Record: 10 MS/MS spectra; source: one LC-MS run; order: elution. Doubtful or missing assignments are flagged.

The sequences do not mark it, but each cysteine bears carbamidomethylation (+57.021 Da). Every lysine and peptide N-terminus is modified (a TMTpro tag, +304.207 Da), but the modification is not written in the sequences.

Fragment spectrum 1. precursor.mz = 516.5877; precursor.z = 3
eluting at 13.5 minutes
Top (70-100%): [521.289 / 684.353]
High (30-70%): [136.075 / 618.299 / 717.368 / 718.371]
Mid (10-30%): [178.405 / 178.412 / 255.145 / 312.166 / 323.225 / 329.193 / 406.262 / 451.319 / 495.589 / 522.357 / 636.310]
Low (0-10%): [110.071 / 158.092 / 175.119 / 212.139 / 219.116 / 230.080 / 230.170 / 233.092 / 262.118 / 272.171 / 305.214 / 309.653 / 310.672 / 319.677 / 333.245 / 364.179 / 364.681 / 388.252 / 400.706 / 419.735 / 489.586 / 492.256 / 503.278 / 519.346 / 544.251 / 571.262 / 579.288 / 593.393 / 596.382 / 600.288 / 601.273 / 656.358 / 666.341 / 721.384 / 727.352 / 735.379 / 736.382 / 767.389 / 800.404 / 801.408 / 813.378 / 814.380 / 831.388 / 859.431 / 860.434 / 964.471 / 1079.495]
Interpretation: none found

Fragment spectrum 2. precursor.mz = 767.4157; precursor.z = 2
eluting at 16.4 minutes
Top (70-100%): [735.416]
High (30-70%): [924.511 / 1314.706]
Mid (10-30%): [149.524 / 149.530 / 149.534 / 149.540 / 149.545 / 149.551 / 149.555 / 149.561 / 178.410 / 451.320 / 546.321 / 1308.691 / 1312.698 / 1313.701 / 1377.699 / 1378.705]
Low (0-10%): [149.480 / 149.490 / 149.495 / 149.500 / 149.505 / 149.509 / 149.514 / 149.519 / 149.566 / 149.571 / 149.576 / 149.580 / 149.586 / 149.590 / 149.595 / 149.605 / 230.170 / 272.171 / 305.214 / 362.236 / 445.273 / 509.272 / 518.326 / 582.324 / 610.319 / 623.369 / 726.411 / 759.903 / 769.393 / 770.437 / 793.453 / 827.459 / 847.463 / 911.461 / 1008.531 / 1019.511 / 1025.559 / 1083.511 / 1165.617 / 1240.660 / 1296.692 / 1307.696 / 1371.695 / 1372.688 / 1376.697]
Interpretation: GM[Oxidation]TPGFGDK
Estimated confidence: 99%
Could also be: -
Backbone bonds with an ion: 7 of 8
Assignments: cleaved tag = 305.214, b1 = 362.236, b2-64 = 445.273, y1 = 451.320, b2 = 509.272, b3-64 = 546.321, a3 = 582.324, b3 = 610.319, y3 = 623.369, parent-64^2 = 735.416, y4 = 770.437, y5 = 827.459, b6-64 = 847.463, b6 = 911.461, y6 = 924.511, y7-17 = 1008.531, b8-64 = 1019.511, y7 = 1025.559, b8 = 1083.511

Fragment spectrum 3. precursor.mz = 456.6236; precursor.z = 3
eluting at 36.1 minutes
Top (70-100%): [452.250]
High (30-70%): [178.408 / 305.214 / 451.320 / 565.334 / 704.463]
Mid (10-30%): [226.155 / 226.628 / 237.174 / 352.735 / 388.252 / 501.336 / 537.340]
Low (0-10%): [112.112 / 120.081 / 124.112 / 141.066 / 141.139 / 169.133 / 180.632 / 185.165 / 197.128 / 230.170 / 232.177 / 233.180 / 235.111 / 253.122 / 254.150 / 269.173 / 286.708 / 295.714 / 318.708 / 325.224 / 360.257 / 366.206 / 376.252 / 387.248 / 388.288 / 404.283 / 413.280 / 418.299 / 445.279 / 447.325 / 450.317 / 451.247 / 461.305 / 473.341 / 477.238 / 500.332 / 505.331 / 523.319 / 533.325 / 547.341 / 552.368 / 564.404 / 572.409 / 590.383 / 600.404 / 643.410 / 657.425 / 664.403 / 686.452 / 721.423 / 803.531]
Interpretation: M[Oxidation]IVGT[Dehydrated]LK
Estimated confidence: 90%
Could also be: -
Backbone bonds with an ion: 6 of 6
Assignments: internal GT[Dehydrated] = 141.066, internal T[Dehydrated]L-28 = 169.133, internal T[Dehydrated]L = 197.128, internal GT[Dehydrated]L = 254.150, cleaved tag = 305.214, y4^2 = 352.735, y1 = 451.320, b1 = 452.250, b2-64 = 501.336, a2 = 537.340, y2 = 564.404, b2 = 565.334, b3-64 = 600.404, b4-64 = 657.425, b3 = 664.403, y4-18 = 686.452, y4 = 704.463, b4 = 721.423, y5 = 803.531

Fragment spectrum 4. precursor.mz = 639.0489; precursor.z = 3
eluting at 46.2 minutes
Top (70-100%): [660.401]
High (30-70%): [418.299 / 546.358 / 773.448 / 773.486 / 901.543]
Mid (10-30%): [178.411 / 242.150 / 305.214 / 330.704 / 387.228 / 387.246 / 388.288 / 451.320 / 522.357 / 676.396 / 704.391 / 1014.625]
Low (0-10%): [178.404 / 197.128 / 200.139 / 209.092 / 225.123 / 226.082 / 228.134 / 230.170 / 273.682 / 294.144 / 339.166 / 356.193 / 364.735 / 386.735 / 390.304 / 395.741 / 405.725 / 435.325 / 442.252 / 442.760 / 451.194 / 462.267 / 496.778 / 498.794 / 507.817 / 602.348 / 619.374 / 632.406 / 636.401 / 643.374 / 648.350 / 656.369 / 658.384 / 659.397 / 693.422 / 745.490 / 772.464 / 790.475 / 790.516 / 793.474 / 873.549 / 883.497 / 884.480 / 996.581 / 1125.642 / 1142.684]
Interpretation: none found

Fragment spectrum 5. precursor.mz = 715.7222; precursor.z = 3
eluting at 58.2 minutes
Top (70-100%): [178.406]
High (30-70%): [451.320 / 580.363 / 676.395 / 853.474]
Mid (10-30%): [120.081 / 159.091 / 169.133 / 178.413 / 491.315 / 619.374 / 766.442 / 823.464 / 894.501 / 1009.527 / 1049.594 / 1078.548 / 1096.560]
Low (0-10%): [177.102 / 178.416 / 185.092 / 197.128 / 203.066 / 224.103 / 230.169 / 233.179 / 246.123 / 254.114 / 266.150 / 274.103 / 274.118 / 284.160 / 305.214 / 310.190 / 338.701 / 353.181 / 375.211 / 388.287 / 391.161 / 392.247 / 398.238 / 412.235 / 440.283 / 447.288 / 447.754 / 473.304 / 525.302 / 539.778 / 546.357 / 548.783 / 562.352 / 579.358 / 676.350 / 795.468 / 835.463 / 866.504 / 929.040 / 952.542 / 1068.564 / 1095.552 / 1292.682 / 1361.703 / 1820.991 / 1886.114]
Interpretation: SVQGFADSPVSWEK
Estimated confidence: 99%
Could also be: -
Backbone bonds with an ion: 13 of 13
Assignments: imm F = 120.081, imm W = 159.091, internal PV-28 = 169.133, internal SP = 185.092, internal PV = 197.128, internal DS = 203.066, internal SW-28 = 246.123, internal SPV-18 = 266.150, internal ADS = 274.103, internal SW = 274.118, internal SPV = 284.160, cleaved tag = 305.214, y3-17^2 = 375.211, internal GFAD = 391.161, b1 = 392.247, y1 = 451.320, b2-18 = 473.304, b2 = 491.315, y6^2 = 525.302, y2-18 = 562.352, y2 = 580.363, b3 = 619.374, b4 = 676.395, y3 = 766.442, a5 = 795.468, b5 = 823.464, y4-18 = 835.463, y4 = 853.474, a6 = 866.504, b6 = 894.501, y5 = 952.542, b7 = 1009.527, y6 = 1049.594, a8 = 1068.564, b8-18 = 1078.548, b8 = 1096.560, b10 = 1292.682, b11-18 = 1361.703

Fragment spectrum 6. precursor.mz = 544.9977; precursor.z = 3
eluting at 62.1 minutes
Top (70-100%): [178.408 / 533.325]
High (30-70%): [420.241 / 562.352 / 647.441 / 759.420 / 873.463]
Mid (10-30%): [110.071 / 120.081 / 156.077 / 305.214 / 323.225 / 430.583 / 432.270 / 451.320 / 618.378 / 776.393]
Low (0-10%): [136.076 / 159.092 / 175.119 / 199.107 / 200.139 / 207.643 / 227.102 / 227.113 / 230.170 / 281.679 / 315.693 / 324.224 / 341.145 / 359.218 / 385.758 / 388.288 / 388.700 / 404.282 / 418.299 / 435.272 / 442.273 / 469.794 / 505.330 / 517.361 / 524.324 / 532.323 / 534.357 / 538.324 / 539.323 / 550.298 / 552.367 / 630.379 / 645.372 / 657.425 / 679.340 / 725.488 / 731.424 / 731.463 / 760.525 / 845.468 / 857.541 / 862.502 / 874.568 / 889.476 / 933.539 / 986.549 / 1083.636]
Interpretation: DLPENLLT[Dehydrated]K
Estimated confidence: 70%
Could also be: something unlisted 30%
Assignments: internal PE-28 = 199.107, internal PE = 227.102, cleaved tag = 305.214, y3^2 = 324.224, internal PEN = 341.145, b1 = 420.241, y1 = 451.320, a2 = 505.330, b2 = 533.325, y2 = 534.357, parent-17^3 = 539.323, b3 = 630.379, y3 = 647.441, a4 = 731.424, b4 = 759.420, y4 = 760.525, a5 = 845.468, y5-17 = 857.541, b5 = 873.463, y5 = 874.568, b6 = 986.549, y7-17 = 1083.636

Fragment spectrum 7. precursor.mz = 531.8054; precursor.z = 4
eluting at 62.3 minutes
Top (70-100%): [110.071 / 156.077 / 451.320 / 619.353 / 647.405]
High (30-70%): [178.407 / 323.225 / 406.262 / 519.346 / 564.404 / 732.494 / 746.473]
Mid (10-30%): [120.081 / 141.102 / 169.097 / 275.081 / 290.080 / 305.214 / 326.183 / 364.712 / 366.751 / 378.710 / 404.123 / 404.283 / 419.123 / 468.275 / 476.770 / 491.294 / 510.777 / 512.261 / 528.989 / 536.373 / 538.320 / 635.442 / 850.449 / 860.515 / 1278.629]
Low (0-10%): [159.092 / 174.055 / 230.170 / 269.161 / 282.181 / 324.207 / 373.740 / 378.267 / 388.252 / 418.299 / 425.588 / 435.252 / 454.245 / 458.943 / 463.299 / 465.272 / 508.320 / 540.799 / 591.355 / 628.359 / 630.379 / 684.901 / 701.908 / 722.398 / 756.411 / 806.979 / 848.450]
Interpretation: TLQVNCEEIPALK with an M+1 precursor
Estimated confidence: 99%
Could also be: -
Backbone bonds with an ion: 10 of 12
Assignments: internal IPA = 282.181, cleaved tag = 305.214, y4^2 = 366.751, a1 = 378.267, internal NCE = 404.123, b1 = 406.262, internal CEE = 419.123, y1 = 451.320, b2 = 519.346, y2 = 564.404, b3-17 = 630.379, y3 = 635.442, b3 = 647.405, y4 = 732.494, b4 = 746.473, b5 = 860.515, b8 = 1278.629

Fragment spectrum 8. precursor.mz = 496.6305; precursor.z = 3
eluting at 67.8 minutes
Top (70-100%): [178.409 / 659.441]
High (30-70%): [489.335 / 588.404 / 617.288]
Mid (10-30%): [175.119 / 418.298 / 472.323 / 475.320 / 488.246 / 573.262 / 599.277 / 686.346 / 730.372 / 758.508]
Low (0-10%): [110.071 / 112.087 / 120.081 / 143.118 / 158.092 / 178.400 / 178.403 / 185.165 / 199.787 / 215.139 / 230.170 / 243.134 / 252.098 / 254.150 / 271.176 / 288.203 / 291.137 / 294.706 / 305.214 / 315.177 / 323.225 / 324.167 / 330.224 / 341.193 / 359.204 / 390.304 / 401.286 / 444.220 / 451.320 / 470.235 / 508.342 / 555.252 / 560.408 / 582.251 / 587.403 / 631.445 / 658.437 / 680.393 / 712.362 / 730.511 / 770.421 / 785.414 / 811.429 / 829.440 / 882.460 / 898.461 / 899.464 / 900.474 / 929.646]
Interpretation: IAVAVLEET[Dehydrated]TR
Estimated confidence: 45%
Could also be: IAVAVLEETT[Dehydrated]R 45%; something unlisted 10%
The site of the modification is ambiguous.
Assignments, taking the likeliest candidate: imm R-17 = 112.087, y1-17 = 158.092, y1 = 175.119, internal LE-28 = 215.139, internal LE = 243.134, cleaved tag = 305.214, y3-18 = 341.193, y3 = 359.204, a1 = 390.304, b1 = 418.298, y4-18 = 470.235, y4 = 488.246, b2 = 489.335, a3 = 560.408, b3 = 588.404, y5-18 = 599.277, y5 = 617.288, a4 = 631.445, b4 = 659.441, y6-18 = 712.362, y6 = 730.372, a5 = 730.511, b5 = 758.508, y7-18 = 811.429, y7 = 829.440, y8-18 = 882.460, y8 = 900.474

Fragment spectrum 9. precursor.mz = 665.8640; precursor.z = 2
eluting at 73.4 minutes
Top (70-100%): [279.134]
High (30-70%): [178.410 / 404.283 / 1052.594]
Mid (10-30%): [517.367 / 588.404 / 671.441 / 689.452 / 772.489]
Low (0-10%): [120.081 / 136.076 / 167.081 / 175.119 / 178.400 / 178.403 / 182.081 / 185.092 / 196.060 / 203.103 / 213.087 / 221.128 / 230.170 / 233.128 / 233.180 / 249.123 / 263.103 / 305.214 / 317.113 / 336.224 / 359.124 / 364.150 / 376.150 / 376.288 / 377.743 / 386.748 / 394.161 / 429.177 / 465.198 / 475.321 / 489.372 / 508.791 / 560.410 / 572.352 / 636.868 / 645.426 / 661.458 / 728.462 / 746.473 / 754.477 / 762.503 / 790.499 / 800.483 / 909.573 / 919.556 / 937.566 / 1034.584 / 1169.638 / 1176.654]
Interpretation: VLATTFDPY
Estimated confidence: 99%
Could also be: -
Backbone bonds with an ion: 8 of 8
Assignments: imm F = 120.081, imm Y = 136.076, y1 = 182.081, internal DP-28 = 185.092, internal TT = 203.103, internal DP = 213.087, internal TF-28 = 221.128, internal TF = 249.123, internal FD = 263.103, y2 = 279.134, cleaved tag = 305.214, internal TFD = 364.150, y3-18 = 376.150, a1 = 376.288, y3 = 394.161, b1 = 404.283, internal TTFD = 465.198, a2 = 489.372, b2 = 517.367, a3 = 560.410, b3 = 588.404, a4 = 661.458, b4-18 = 671.441, b4 = 689.452, a5 = 762.503, b5-18 = 772.489, b5 = 790.499, a6 = 909.573, b6-18 = 919.556, b6 = 937.566, b7-18 = 1034.584, b7 = 1052.594

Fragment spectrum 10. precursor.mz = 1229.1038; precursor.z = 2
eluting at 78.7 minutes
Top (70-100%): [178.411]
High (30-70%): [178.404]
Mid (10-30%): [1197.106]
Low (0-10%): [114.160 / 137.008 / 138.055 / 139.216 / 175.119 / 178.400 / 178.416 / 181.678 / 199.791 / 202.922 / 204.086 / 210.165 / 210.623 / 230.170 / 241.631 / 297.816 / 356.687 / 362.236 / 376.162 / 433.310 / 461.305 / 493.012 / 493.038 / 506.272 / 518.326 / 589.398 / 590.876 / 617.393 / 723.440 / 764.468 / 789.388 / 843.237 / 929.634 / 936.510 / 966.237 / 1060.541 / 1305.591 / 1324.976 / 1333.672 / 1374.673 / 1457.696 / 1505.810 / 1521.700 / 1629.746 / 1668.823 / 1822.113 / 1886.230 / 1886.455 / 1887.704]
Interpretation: GVGVFGDM[Oxidation]AQDTGIPADIW[Dioxidation]R
Estimated confidence: 90%
Could also be: -
Backbone bonds with an ion: 11 of 19
Assignments: y1 = 175.119, b1 = 362.236, y2-17 = 376.162, a2 = 433.310, b2 = 461.305, y3 = 506.272, b3 = 518.326, a4 = 589.398, b4 = 617.393, b5 = 764.468, y6 = 789.388, b7 = 936.510, y9 = 1060.541, parent-64^2 = 1197.106, b11-64 = 1333.672, y12 = 1374.673, y13-64 = 1457.696, y13 = 1521.700, y15-64 = 1629.746, b14 = 1668.823

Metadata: The sample derives from Homo sapiens. Digestion protease: trypsin. Run on Orbitrap Fusion Lumos, fragmented with HCD.